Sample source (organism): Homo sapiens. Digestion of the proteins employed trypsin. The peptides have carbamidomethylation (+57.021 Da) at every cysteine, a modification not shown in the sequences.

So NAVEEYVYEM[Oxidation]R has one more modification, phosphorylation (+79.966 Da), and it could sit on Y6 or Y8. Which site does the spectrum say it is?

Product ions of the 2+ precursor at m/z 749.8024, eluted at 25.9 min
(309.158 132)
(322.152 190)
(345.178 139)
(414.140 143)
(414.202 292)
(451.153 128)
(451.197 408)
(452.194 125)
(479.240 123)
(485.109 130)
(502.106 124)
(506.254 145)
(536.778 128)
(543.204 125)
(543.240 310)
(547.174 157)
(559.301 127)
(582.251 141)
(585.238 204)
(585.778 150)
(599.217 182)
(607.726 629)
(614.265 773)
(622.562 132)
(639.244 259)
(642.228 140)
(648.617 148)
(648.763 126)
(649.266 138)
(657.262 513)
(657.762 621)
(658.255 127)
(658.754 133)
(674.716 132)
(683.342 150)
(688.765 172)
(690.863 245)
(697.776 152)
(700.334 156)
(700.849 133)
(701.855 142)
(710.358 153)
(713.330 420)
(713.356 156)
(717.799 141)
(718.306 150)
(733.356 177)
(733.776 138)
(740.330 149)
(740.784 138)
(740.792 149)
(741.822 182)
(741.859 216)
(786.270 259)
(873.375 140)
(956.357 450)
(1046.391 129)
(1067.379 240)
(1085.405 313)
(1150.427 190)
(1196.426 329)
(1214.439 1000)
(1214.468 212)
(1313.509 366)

Site assignment: Y6 (NAVEEY[Phospho]VYEM[Oxidation]R). For y4 at 614.265, y5 at 713.330 and b6 at 786.270, Y6 gives a match and placement on Y8 gives none.

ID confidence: 99%
Marked peaks: y2 = 322.152 | y3 = 451.197 | y4 = 614.265 | y5 = 713.330 | y6 = 956.357 | y7 = 1085.405 | y7++ = 543.204 | y8 = 1214.439 | y8++ = 607.726 | y9 = 1313.509 | y9++ = 657.262 | b4 = 414.202 | b5 = 543.240 | b6 = 786.270 | y7-H2O = 1067.379 | y8-H2O = 1196.426 | y8-NH3++ = 599.217 | precursor-CH4SO++ = 717.799 | precursor-H2O++ = 740.792 | y9++ 13C = 657.762 | precursor-CH4SO++ 13C = 718.306